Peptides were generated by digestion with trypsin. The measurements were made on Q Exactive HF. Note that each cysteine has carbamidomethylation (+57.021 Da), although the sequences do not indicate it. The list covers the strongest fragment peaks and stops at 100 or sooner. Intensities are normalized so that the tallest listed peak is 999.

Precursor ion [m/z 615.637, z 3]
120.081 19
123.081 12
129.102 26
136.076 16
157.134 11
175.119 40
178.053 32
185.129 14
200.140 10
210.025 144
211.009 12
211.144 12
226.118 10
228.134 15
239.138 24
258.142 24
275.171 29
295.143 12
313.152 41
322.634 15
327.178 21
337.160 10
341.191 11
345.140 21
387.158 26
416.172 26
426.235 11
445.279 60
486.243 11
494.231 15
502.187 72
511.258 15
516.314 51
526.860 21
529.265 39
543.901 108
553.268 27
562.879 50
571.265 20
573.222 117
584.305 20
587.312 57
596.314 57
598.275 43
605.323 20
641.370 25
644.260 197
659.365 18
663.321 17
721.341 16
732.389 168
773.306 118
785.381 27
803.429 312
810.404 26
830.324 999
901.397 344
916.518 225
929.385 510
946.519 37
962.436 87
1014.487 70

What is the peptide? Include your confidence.
RDDDAAEGVLADTAGIQK
Est. probability: 99%
Lower-ranked matches: -

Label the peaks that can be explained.
  830.32 b8
  929.39 b9
  901.40 a9
  803.43 y8
  916.52 y9
  644.26 b6
  732.39 y7
  773.31 b7
  573.22 b5
  502.19 b4
  445.28 y4
  516.31 y5
  275.17 y2
  387.16 b3
  129.10 y1-H2O
  258.14 y2-NH3
  345.14 int(DTAG)
  322.63 b6 2+
  185.13 int(LA)
  157.13 int(LA-CO)

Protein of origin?
Uncharacterized protein (CHLRE_16g691327v5, A0A2K3CWA7), residues 61 to 78.

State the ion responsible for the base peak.
The peak at m/z 830.324 belongs to b8, i.e. the first 8 residues (RDDDAAEG), charge 1+.

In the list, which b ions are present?
b3, b4, b5, b6, b7, b8 and b9.